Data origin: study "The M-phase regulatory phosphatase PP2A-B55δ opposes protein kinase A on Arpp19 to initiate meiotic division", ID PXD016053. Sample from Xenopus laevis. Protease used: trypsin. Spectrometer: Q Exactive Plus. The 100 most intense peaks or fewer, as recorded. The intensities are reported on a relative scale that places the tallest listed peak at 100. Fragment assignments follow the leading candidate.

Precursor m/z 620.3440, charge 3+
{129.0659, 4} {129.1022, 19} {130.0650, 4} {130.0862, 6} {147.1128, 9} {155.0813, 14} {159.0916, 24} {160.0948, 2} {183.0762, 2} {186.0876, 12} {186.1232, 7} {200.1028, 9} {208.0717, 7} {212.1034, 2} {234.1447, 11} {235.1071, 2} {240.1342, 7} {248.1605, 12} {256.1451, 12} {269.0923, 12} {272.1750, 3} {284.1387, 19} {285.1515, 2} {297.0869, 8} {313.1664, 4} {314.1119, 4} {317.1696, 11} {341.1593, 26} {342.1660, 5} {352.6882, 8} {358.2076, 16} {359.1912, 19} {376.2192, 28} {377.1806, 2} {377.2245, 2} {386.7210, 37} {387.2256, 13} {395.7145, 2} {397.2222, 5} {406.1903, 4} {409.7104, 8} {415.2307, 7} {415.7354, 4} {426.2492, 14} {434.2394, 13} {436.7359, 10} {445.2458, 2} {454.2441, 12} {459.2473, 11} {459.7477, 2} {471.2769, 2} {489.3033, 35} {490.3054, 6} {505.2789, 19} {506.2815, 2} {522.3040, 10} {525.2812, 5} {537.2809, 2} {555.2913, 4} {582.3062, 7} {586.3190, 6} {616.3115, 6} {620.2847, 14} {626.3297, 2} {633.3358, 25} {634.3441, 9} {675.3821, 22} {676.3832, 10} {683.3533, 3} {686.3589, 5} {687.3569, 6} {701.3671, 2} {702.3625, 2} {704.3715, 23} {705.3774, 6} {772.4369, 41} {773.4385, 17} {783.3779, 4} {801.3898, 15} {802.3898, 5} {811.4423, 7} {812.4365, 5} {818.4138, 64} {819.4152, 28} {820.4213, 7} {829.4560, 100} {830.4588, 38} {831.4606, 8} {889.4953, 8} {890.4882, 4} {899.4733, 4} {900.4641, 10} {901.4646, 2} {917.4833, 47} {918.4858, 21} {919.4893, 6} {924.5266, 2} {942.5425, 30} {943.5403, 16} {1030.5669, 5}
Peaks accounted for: y1-18 (129.1022), y1-17 (130.0862), y1 (147.1128), internal GP (155.0813), imm W (159.0916), imm W isotope (160.0948), internal AN (186.0876), internal AQ (200.1028), internal SF (235.1071), y2 (248.1605), internal PW-28 (256.1451), internal PW (284.1387), b6^2 (317.1696), internal GPW (341.1593), internal GPW isotope (342.1660), b7^2 (352.6882), y3-18 (358.2076), y3-17 (359.1912), y3 (376.2192), internal SFAA (377.1806), y3 isotope (377.2245), y6^2 (386.7210), y6^2 isotope (387.2256), internal PWI (397.2222), b8^2 (409.7104), y7^2 (415.2307), y7^2 isotope (415.7354), b4 (434.2394), internal IGPW (454.2441), b9^2 (459.2473), b9^2 isotope (459.7477), y4 (489.3033), y4 isotope (490.3054), b5 (505.2789), b5 isotope (506.2815), internal PWIQ (525.2812), b6-17 (616.3115), internal PWIQT (626.3297), b6 (633.3358), b6 isotope (634.3441), y5 (675.3821), y5 isotope (676.3832), b7-18 (686.3589), b7 (704.3715), b7 isotope (705.3774), y6 (772.4369), y6 isotope (773.4385), b8-17 (801.3898), b8-17 isotope (802.3898), y7-18 (811.4423), b8 (818.4138), b8 isotope (819.4152), b8 2nd isotope (820.4213), y7 (829.4560), y7 isotope (830.4588), y7 2nd isotope (831.4606), b9-18 (899.4733), b9-17 (900.4641), b9-17 isotope (901.4646), b9 (917.4833), b9 isotope (918.4858), b9 2nd isotope (919.4893), y8-18 (924.5266), y8 (942.5425), y8 isotope (943.5403), b10 (1030.5669)
Top candidate: KSFAAQANVIGPWIQTK - 0.99
Elemental formula: C86H135N23O23
Precursor error: +0.0 ppm
Bonds covered: 13 of 16
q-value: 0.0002
Precursor neutral mass: 1858.010 Da
Order not shown by the fragments: K1-A4